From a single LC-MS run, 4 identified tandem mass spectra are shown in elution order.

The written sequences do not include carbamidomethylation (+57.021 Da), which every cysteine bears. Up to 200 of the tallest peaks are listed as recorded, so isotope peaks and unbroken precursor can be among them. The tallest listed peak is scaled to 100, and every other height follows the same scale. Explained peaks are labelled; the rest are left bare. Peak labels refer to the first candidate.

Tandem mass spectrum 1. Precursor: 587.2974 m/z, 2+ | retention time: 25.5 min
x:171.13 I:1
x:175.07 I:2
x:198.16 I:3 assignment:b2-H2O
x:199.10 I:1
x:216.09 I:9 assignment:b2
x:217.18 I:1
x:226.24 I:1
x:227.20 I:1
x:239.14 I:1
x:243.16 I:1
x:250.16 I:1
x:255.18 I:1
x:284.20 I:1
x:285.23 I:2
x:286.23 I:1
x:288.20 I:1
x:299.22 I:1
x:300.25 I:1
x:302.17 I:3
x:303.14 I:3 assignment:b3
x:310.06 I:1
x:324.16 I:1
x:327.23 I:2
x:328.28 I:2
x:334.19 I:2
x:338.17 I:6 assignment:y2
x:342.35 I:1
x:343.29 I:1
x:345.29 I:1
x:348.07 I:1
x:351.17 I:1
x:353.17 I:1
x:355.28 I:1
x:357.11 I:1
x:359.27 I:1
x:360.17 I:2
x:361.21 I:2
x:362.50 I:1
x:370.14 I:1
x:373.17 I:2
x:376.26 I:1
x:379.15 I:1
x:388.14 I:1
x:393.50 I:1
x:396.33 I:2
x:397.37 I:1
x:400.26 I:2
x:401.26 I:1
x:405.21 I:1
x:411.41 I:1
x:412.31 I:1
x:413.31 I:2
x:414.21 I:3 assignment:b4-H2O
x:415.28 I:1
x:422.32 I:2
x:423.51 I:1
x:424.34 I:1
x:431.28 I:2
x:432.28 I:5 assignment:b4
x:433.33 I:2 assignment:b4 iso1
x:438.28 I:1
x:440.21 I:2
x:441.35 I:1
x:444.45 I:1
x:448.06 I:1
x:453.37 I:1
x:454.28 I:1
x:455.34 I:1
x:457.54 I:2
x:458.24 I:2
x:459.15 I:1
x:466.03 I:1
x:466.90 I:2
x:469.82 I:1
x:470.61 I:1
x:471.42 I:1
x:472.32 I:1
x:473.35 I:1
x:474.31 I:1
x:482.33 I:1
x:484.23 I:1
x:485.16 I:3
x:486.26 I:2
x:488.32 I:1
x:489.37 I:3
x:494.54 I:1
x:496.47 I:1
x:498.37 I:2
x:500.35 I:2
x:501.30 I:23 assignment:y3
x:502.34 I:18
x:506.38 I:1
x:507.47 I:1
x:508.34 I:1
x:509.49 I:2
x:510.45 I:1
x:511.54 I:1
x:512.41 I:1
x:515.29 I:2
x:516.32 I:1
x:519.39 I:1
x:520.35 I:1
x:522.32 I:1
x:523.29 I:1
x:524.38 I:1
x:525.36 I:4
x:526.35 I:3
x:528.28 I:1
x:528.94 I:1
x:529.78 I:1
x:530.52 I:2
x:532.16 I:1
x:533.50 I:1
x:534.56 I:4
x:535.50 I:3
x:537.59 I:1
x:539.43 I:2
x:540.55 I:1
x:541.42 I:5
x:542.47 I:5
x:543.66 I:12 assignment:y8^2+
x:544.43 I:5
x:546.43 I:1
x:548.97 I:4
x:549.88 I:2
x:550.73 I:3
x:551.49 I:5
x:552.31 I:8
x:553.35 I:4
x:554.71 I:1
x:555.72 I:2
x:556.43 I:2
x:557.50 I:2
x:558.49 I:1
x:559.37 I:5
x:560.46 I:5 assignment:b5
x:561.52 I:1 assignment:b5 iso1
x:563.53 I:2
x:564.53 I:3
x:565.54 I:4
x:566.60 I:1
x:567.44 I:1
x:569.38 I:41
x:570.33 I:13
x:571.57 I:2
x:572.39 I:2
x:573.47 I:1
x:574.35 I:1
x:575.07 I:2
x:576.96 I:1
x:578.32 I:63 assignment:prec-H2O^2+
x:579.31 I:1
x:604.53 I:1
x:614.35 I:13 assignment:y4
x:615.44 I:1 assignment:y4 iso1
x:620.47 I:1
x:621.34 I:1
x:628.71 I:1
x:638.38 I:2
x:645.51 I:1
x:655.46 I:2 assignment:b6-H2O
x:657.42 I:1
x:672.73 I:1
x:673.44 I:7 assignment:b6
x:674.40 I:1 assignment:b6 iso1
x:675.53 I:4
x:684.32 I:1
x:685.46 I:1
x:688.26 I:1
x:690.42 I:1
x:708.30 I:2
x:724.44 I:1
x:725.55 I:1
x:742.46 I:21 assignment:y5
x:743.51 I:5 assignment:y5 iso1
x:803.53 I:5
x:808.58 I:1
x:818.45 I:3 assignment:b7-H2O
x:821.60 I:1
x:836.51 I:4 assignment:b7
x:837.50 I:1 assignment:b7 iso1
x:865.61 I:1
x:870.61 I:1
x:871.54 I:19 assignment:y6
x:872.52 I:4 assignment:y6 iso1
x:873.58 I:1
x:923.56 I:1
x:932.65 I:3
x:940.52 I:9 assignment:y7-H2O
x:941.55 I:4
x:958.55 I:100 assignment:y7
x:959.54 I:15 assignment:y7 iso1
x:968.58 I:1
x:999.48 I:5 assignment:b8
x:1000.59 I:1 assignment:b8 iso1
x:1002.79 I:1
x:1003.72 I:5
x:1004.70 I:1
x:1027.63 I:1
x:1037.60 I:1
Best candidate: SKSEQIYYR [0.99]
Formula: C52H80N14O17
Bond coverage: 8 of 8
Neutral mass: 1172.580 Da
Stretches of unproven order: none

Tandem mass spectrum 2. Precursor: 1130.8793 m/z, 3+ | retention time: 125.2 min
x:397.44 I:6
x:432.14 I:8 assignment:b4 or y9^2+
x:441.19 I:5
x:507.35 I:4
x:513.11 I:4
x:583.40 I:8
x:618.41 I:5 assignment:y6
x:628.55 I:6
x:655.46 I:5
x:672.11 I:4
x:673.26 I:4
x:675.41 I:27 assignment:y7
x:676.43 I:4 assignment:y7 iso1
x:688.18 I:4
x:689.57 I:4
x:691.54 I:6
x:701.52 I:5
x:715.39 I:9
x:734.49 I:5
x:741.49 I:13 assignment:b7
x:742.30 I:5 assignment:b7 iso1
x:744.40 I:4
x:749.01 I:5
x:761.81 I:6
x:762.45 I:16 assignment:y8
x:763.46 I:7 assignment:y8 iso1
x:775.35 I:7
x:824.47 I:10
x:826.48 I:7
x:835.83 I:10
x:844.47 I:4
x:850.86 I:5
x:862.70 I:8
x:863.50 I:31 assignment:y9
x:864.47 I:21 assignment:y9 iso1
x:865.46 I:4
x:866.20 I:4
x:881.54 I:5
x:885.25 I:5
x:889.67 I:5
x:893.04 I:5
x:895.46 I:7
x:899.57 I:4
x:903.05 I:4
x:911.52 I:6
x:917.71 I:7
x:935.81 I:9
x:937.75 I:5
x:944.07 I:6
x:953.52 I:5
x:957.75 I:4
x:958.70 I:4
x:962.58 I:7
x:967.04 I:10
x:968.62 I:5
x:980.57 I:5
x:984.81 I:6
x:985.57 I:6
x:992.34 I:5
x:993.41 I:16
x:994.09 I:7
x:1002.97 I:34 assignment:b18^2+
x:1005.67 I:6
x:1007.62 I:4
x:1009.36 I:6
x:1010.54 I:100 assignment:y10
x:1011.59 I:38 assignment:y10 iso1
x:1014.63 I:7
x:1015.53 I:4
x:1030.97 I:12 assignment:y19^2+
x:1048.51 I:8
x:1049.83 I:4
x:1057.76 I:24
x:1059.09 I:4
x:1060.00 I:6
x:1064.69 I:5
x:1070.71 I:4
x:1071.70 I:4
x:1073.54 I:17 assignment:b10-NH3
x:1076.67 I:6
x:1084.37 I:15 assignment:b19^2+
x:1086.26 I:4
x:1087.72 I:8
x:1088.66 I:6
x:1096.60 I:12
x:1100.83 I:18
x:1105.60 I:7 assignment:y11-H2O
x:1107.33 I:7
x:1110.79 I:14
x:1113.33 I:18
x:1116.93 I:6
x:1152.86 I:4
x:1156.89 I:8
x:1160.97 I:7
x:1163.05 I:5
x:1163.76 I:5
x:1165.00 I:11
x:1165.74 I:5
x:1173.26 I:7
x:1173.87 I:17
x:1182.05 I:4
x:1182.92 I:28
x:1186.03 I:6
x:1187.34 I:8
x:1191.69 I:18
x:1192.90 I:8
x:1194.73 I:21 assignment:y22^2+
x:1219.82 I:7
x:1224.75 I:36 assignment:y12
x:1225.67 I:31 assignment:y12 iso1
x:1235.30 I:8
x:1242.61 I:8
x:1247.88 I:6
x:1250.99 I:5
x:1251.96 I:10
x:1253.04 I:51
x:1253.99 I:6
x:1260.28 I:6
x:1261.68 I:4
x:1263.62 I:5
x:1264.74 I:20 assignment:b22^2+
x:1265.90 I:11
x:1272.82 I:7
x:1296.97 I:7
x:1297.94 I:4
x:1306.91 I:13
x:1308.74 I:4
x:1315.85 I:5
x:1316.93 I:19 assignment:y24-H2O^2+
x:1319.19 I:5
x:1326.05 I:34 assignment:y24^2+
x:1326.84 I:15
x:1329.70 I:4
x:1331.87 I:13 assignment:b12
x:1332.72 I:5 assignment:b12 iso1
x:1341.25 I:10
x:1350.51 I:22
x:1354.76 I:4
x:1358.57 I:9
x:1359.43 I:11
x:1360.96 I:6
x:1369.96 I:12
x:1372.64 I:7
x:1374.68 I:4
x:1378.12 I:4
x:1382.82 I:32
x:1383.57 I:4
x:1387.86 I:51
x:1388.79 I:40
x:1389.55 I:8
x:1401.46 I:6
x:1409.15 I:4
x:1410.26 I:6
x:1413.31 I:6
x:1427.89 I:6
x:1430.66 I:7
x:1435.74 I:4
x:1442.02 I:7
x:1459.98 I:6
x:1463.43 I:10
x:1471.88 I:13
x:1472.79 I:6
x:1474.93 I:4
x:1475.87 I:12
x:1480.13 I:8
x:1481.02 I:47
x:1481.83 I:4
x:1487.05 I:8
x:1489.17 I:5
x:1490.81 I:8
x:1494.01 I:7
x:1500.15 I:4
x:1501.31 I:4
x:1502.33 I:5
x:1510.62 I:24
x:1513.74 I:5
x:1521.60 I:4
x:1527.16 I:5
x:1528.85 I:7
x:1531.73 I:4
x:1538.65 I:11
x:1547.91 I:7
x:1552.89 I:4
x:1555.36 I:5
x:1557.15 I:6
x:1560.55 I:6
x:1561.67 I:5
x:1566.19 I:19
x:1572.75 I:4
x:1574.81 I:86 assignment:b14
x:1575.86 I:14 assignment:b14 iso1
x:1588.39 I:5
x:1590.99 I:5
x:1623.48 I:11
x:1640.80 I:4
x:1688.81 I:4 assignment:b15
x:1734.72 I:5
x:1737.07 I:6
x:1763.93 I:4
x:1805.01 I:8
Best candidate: TSQDPVIFDSQIKDNDTVYTIFTSGSTGEPK [0.99]
Formula: C148H228N36O55
Bond coverage: 12 of 30
Neutral mass: 3389.616 Da
Stretches of unproven order: T1-I7, F8-D9, S10-I12, K13-D14, D16-V18, T20-I21, S26-K31

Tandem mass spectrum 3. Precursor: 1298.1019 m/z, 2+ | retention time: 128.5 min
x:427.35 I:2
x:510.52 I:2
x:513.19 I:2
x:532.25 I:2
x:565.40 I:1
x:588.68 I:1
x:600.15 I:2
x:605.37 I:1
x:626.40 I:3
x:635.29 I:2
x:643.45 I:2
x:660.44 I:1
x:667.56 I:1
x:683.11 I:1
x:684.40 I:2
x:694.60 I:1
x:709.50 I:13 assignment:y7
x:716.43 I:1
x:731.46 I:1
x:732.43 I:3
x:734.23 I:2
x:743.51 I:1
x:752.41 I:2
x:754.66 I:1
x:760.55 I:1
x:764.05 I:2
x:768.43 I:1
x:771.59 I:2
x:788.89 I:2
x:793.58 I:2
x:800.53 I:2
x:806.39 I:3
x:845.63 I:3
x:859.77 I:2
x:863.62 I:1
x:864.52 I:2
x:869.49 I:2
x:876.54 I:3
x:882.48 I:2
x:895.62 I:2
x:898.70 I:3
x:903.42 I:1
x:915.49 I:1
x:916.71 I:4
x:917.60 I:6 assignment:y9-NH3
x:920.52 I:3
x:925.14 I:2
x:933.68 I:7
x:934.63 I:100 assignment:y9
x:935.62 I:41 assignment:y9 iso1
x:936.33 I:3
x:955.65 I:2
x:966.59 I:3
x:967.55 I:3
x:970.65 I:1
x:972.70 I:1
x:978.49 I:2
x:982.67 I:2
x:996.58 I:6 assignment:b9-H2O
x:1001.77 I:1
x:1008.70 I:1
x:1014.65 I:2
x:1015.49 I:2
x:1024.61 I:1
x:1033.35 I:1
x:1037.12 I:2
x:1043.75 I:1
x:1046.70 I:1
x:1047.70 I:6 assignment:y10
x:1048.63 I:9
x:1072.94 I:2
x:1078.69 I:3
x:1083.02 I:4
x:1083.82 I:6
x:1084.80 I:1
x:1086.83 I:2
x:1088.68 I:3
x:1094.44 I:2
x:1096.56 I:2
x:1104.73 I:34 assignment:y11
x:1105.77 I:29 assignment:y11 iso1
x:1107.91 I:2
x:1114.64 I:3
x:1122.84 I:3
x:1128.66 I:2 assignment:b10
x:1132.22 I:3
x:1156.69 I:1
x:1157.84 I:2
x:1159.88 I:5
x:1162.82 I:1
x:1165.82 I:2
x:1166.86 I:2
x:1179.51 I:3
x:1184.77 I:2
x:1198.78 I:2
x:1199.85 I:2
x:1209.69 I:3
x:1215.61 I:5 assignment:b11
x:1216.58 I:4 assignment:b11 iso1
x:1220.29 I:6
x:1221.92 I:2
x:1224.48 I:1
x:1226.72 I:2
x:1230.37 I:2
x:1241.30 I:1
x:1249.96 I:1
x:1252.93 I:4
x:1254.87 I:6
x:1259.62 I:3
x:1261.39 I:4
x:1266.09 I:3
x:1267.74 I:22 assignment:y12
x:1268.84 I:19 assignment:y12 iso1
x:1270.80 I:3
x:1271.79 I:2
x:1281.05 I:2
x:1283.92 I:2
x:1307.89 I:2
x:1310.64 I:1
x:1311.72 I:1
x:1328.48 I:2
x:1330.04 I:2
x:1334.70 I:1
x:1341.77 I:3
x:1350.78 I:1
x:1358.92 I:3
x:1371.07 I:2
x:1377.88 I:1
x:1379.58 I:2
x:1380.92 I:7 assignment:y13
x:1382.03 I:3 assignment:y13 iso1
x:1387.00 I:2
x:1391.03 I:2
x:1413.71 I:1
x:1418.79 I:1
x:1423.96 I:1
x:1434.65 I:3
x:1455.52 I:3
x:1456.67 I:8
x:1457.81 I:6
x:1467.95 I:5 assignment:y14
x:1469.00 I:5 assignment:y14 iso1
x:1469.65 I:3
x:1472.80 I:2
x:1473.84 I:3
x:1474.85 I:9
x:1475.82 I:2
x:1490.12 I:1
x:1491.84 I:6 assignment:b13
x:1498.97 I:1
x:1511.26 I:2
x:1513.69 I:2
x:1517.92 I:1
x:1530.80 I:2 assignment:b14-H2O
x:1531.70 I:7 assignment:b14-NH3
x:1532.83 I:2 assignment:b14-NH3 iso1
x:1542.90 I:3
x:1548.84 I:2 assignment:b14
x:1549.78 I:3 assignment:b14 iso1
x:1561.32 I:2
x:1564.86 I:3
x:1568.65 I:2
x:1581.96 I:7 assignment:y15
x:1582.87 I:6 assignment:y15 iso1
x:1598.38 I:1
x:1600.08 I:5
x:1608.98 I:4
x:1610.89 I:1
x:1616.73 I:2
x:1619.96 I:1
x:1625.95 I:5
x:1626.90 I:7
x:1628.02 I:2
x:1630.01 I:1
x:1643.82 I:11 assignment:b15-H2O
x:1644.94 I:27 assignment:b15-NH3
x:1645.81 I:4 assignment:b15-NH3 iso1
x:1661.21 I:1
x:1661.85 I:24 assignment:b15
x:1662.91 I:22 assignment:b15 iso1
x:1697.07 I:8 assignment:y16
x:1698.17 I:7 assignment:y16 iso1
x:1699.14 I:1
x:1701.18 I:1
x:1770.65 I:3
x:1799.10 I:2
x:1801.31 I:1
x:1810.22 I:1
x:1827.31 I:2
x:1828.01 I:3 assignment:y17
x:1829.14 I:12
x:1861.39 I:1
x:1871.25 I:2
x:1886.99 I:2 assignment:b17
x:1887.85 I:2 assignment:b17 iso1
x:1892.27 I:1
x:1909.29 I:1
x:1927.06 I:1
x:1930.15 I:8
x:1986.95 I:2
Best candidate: TSDSEFTMDNSLYGLPQGSAFSLK [0.90]
Formula: C113H171N27O41S
Bond coverage: 10 of 23
Neutral mass: 2594.189 Da
Stretches of unproven order: T1-T7, P16-Q17, G18-K24

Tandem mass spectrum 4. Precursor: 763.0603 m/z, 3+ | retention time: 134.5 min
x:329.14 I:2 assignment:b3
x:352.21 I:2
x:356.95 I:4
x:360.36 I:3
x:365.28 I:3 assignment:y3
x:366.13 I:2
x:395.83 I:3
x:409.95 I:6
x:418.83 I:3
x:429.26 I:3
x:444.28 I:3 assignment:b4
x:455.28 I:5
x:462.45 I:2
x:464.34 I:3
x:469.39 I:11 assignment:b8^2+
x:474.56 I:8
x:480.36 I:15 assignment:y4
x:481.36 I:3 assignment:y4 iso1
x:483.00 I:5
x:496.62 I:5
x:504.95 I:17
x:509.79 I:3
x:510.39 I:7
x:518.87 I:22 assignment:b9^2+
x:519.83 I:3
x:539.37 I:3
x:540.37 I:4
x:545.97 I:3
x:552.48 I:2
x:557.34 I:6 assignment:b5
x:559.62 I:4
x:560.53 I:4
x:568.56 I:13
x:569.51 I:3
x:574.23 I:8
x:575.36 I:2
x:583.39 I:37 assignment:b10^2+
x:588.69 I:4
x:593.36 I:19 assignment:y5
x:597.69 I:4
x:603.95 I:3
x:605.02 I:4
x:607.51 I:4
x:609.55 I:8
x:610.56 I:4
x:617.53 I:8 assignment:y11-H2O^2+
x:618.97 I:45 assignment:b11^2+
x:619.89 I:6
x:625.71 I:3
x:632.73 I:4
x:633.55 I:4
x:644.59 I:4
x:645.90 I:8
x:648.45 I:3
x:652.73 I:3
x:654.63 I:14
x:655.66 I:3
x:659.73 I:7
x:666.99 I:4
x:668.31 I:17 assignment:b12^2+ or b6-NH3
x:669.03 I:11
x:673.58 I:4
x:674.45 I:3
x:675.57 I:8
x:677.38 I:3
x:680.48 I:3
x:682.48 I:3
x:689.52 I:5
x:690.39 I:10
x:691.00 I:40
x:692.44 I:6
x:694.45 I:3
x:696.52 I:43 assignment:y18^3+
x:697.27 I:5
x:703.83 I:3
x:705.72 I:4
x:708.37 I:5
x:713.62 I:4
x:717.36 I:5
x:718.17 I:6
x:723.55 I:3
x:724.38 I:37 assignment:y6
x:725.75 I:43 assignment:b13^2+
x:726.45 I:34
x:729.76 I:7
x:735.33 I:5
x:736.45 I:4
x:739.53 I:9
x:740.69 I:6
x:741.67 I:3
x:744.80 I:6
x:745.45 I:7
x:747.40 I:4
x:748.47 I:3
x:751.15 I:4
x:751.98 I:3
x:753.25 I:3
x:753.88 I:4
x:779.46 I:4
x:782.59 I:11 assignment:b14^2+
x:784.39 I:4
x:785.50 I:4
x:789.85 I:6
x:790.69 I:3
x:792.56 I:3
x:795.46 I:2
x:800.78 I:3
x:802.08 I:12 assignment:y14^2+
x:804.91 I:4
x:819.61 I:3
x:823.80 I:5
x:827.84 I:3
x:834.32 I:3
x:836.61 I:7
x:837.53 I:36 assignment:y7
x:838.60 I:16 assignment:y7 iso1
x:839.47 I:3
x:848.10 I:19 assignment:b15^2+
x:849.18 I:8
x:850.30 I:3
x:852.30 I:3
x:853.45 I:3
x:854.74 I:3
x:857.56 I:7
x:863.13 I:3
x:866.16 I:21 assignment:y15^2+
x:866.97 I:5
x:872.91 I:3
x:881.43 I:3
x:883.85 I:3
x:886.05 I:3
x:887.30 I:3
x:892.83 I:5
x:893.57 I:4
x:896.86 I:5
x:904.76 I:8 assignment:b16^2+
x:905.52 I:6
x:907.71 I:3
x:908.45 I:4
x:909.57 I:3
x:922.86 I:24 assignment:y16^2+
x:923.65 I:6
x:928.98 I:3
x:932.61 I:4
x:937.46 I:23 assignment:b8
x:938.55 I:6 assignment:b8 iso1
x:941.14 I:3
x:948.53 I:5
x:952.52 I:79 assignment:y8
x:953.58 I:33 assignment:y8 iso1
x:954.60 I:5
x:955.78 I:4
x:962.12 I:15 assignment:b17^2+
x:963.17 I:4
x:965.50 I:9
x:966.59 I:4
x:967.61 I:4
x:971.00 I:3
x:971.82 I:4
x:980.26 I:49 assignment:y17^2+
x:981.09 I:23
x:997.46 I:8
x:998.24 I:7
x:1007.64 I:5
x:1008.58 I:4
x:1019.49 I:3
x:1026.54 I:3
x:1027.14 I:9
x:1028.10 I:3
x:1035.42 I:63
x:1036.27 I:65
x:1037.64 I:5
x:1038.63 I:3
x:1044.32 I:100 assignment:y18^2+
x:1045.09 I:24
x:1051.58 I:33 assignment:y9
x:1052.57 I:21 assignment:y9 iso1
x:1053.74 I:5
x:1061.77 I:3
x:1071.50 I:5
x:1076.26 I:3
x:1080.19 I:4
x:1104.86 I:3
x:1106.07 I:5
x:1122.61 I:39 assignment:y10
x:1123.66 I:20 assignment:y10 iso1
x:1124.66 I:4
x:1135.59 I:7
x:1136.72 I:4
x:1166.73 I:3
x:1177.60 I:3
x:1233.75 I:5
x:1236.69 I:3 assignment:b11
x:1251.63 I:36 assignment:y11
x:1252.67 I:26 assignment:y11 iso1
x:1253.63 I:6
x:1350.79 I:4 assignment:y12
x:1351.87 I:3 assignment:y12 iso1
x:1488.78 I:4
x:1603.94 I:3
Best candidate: TVQDIKDHVEAVDIMLDAFK [0.99]
Formula: C101H163N25O33S
Bond coverage: 15 of 19
Neutral mass: 2286.159 Da
Stretches of unproven order: T1-V2, D7-H8, A18-K20

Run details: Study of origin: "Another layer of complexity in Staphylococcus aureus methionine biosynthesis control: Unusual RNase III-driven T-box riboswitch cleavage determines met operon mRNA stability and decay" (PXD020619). Taxonomy: Staphylococcus aureus subsp. aureus str. Newman. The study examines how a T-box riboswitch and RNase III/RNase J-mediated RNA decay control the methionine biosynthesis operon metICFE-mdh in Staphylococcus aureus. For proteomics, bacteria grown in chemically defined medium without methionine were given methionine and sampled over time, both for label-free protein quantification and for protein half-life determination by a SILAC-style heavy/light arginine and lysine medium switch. Cleavage enzyme: trypsin. Fragmentation mode: CID. The fragment scans are low resolution (about ±0.5 m/z).